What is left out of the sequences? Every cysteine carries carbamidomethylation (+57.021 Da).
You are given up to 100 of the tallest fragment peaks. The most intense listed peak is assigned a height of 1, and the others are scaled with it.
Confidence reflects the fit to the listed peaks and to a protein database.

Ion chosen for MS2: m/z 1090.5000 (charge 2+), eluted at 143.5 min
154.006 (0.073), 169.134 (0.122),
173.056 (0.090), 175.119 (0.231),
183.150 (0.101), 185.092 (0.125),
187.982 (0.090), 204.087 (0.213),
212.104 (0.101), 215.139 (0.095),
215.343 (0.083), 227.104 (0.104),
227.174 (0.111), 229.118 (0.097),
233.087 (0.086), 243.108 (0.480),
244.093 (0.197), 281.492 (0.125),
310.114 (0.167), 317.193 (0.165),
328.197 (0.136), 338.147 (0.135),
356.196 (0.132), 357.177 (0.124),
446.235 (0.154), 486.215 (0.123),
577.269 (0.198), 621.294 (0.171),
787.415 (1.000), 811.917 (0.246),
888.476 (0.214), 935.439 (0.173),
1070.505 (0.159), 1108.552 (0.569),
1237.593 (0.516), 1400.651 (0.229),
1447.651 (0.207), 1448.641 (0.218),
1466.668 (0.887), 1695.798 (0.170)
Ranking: {"GAN(deam)LEEVNDEGYTPLMEAAR": 0.95}
PTMs: deamidation on N3 | Theoretical neutral mass: 2178.9739 Da | Bonds covered: 12 of 19 | From protein: Ankyrin repeat and KH domain-containing protein 1 (ANKHD1, Q8IWZ3) | Residues: 461-480 | Neutral mass: 2178.985 Da | Stretches of unproven order: G1-N3, E6-V7, N8-D9, G11-Y12, P14-L15
Ion assignments:
y1: 175.119
int(N(deam)L): 229.118
b3: 244.093
y3: 317.193
b4: 357.177
y4: 446.235
b5: 486.215
y5: 577.269
y7: 787.415
y8: 888.476
y10: 1108.552
y11: 1237.593
y13-H2O: 1448.641
y13: 1466.668

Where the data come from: The sample analysed here came from Homo sapiens. Sample details: material: colon mucosa biopsy (sigmoid); clinical group: ulcerative colitis (non-inflamed tissue); method: nanoLC C18, Q Exactive Plus, positive DDA, label-free. Proteins were cut into peptides with trypsin. Fragmentation | HCD.